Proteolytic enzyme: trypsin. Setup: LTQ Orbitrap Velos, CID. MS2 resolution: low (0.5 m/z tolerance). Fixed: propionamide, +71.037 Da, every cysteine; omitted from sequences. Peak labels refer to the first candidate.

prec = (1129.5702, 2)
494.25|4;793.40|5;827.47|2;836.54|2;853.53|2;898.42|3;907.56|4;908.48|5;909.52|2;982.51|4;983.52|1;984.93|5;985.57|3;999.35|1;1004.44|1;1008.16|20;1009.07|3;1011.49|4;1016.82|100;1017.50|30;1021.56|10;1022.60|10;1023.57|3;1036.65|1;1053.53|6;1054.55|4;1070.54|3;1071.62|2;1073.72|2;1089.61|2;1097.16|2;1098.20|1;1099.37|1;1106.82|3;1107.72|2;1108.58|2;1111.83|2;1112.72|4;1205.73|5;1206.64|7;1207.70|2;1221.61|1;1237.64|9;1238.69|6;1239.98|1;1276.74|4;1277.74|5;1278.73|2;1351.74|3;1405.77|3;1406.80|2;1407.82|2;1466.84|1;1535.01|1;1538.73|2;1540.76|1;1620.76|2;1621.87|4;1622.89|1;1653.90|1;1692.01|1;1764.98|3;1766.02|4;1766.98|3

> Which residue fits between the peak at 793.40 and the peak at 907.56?
Delta = 114.16; match: asparagine (N) (residue mass 114.04).

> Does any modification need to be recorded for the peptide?
Yes: oxidation on M20.

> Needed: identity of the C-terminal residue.
Lysine, symbol K.

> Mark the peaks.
[(494.25, "y4+"), (793.40, "y7+"), (907.56, "y8+"), (1021.56, "y9+"), (1205.73, "y11+"), (1276.74, "y12+"), (1405.77, "y13+"), (1016.82, "y19++"), (982.51, "b9+"), (1053.53, "b10+"), (1237.64, "b12+"), (1351.74, "b13+"), (1764.98, "b17+"), (983.52, "b9+ iso1"), (1054.55, "b10+ iso1"), (1238.69, "b12+ iso1"), (1406.80, "y13+ iso1")]

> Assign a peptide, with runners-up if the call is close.
IIPNEASQEAALNNGEISLM[Oxidation]K
Confidence: 0.99

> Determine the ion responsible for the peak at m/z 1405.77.
m/z 1405.77 corresponds to y13+, i.e. the last 13 residues (EAALNNGEISLMK), charge 1+.

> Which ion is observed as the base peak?
At m/z 1016.82: y19++, corresponding to the last 19 residues (PNEASQEAALNNGEISLMK), charge 2+.

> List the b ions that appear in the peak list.
b9, b10, b12, b13 and b17.

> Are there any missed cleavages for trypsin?
No, none.